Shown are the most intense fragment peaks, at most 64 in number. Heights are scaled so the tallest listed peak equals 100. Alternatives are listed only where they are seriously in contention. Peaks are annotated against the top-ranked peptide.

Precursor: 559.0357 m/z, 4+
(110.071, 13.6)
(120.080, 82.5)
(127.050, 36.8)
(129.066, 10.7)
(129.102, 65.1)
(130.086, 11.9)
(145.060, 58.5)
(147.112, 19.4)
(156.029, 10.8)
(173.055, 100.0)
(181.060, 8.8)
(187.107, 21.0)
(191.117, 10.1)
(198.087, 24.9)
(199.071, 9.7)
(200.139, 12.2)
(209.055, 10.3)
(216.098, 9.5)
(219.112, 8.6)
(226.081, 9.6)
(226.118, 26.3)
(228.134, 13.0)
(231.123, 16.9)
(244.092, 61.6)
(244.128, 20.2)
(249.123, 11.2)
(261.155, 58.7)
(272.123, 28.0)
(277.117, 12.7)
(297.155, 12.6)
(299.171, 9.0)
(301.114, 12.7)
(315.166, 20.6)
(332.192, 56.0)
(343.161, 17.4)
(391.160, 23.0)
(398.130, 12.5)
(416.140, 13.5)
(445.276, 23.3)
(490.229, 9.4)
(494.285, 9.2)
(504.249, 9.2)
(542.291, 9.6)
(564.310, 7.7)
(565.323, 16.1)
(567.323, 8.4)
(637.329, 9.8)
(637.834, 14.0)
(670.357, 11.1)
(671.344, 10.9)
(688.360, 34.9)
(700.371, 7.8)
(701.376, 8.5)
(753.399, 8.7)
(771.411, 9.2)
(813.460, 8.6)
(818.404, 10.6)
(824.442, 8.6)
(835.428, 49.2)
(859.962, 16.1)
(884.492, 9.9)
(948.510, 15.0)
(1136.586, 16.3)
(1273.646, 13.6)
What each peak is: y1 +K = 147.11; y2 +N = 261.16; y3 +A = 332.19; y4 +L = 445.28; y6 +EN = 688.36; y7 +F = 835.43; y8 +I = 948.51; y10 +ST = 1136.59; y11 +H = 1273.65; y11++ = 637.33; y12++ +K = 701.38; y14++ +FV = 824.44; y15++ +A = 859.96; b2 +DG = 173.06; b3 +A = 244.09; b4 +G = 301.11; b5 +D = 416.14; y1-H2O = 129.10; y1-NH3 = 130.09; y2-NH3 = 244.13; y3-NH3 = 315.17; y5-NH3 = 542.29; y7-NH3 = 818.40; b3-H2O = 226.08; b5-H2O = 398.13; a2 = 145.06; a3 = 216.10; int(GA) = 129.07; int(AF-CO) = 191.12; int(NL-CO) = 200.14; int(AF) = 219.11; int(NL) = 228.13; int(FE-CO) = 249.12; int(GDV) = 272.12; int(FE) = 277.12; int(NLA) = 299.17; int(AGDV) = 343.16; int(FEN) = 391.16; imm(H) = 110.07; imm(F) = 120.08; y11++ M+1 = 637.83
Putative IDs:
  DGAGDVAFVKHSTIFENLANK	very strong
Molecular formula: C99H153N27O32 | Theoretical neutral mass: 2232.1175 Da | Protein: Serotransferrin (TF, P02787) | Protein's organism: Homo sapiens | Observed mass: 2232.114 Da | Order not fixed by the main ion series: D1-G2, F8-V9, S12-T13, E16-N17

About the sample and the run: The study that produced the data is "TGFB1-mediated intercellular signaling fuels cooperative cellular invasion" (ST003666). The specimen is from Homo sapiens. Conditioned media from leader and follower cultures; label-free LC-MS/MS proteomics on Orbitrap Fusion Lumos, searched against human UniProtKB/Swiss-Prot. Cleavage enzyme: trypsin. Spectra from Thermo Orbitrap Fusion Lumos Tribrid, fragmentation method HCD.